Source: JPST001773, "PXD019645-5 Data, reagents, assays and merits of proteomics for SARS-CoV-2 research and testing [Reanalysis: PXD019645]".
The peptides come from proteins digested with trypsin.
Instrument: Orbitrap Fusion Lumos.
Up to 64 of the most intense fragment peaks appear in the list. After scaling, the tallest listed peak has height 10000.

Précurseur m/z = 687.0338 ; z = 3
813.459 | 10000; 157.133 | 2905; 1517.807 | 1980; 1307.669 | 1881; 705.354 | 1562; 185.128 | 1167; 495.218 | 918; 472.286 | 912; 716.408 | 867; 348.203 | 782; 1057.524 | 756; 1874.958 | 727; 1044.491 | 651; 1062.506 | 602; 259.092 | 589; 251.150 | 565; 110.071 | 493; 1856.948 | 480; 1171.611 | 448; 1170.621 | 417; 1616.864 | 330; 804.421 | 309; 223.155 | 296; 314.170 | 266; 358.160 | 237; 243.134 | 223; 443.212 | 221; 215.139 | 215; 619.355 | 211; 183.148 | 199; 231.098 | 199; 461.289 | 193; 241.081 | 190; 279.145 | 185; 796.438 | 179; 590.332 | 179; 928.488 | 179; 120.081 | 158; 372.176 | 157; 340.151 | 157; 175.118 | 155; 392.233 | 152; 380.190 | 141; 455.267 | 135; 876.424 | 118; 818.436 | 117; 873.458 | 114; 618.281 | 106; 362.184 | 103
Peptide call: ALEEVPIHIEDPPFPSLR
Confidence: 50%
Competing matches: ALEEVPIHIEDPPFPSIR, 50%
These differ only by I and L, which have the same mass.
Measured neutral mass: 2058.080 Da
Matched peaks for the leading candidate: {"immonium H": 110.071, "immonium F": 120.081, "a2": 157.133, "y1": 175.118, "b2": 185.128, "int LE-28": 215.139, "int IH-28": 223.155, "int EE-28": 231.098, "int EE-18": 241.081, "int LE": 243.134, "int IH": 251.150, "int EE": 259.092, "b3": 314.170, "int EEV-18": 340.151, "int PIH": 348.203, "int EEV": 358.160, "int HIE-18": 362.184, "int LEE": 372.176, "int HIE": 380.190, "b4": 443.212, "int PIHI": 461.289, "y4": 472.286, "int HIED": 495.218, "y5": 619.355, "int PIHIED": 705.354, "y6": 716.408, "y7-17": 796.438, "y7": 813.459, "y15(2+)": 873.458, "y8": 928.488, "y9": 1057.524, "y10": 1170.621, "y11": 1307.669, "y13": 1517.807, "y14": 1616.864, "y16-18": 1856.948, "y16": 1874.958}